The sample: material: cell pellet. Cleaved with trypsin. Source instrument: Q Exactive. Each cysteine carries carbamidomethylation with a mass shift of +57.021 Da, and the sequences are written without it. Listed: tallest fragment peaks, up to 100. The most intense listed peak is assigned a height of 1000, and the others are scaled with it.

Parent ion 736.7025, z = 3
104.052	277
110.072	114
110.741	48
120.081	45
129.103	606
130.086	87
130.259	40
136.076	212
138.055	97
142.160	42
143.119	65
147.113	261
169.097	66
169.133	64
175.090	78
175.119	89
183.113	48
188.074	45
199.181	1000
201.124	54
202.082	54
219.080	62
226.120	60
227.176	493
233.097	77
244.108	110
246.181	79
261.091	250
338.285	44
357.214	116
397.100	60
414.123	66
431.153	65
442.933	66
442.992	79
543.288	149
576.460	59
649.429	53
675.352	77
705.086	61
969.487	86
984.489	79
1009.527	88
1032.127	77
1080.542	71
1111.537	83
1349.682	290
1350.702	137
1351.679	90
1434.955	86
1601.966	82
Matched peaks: y1 (147.113), y2 (246.181), y8 (1009.527), y9 (1080.542), y12 (1349.682), y12^2+ (675.352), b2 (227.176), y1-18 (129.103), y1-17 (130.086), y3-18 (357.214), a2 (199.181), int. PA (169.097), int. SN (202.082), int. SNND (431.153), imm M (104.052), imm Y (136.076)
Proposed peptide: IIMASNNDPATADYVEKEVK - high, 90%
Monoisotopic mass: 2207.0780 Da | Precursor error: +3.5 ppm | Precursor neutral mass: 2207.086 Da | Stretches of unproven order: M3-D8, P9-T11, D13-E18